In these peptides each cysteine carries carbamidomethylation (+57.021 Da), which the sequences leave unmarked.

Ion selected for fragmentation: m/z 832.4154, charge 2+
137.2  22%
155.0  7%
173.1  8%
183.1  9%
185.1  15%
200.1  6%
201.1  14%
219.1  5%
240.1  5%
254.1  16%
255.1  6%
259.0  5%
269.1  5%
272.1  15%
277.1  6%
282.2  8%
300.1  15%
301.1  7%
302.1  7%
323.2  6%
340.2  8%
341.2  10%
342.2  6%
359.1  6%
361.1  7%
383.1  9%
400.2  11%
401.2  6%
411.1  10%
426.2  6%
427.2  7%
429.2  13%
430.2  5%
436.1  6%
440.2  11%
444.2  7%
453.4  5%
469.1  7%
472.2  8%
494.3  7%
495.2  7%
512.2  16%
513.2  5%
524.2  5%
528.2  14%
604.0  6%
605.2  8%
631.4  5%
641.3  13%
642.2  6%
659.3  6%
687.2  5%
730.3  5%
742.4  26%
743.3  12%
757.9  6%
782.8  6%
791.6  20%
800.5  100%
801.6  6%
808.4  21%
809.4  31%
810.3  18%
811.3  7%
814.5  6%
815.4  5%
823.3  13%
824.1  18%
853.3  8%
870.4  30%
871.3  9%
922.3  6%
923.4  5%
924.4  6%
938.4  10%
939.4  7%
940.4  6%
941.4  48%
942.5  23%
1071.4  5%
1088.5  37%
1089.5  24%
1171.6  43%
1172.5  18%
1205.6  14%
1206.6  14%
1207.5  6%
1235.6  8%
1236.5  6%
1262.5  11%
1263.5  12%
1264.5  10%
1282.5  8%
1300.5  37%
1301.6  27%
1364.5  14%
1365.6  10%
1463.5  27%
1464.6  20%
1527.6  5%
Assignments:
185.1 → y1
400.2 → y3
528.2 → y4
641.3 → y5
742.4 → y6
870.4 → y7
941.4 → y8
1088.5 → y9
1235.6 → y10
1364.5 → y11
1527.6 → y12
300.1 → b2
429.2 → b3
922.3 → b7
512.2 → b8^2+
254.1 → y2-18
383.1 → y3-17
853.3 → y7-17
924.4 → y8-17
1071.4 → y9-17
282.2 → b2-18
411.1 → b3-18
272.1 → y2 or a2
823.3 → parent-18^2+
430.2 → b3 isotope
642.2 → y5 isotope
743.3 → y6 isotope
871.3 → y7 isotope
942.5 → y8 isotope
1089.5 → y9 isotope
1365.6 → y11 isotope
Match: K[Label:13C(6)15N(2)]YEM[Oxidation]FAQTLQQSR[Label:13C(6)15N(4)]
Probability correct: 0.99
Modifications: a heavy SILAC label on K1, oxidation on M4 and a heavy SILAC label on R13
Chemical formula: C59[13C]12H112N14[15N]6O23S
Precursor error: +0.5 ppm
Explained intensity: 36%
Protein match: Transitional endoplasmic reticulum ATPase (VCP, P55072)
Location: 754-766
Organism: Homo sapiens
Observed mass: 1662.816 Da
Order not shown by the fragments: Q11-S12

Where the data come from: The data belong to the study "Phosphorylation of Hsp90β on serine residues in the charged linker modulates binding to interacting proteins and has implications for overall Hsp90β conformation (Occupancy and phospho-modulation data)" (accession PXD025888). Sample organism: Homo sapiens. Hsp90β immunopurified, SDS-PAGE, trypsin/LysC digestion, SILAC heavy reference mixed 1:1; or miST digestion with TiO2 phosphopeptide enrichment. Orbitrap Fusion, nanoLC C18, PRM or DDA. Instrument | Orbitrap Fusion. MS2 resolution: low (0.5 m/z tolerance).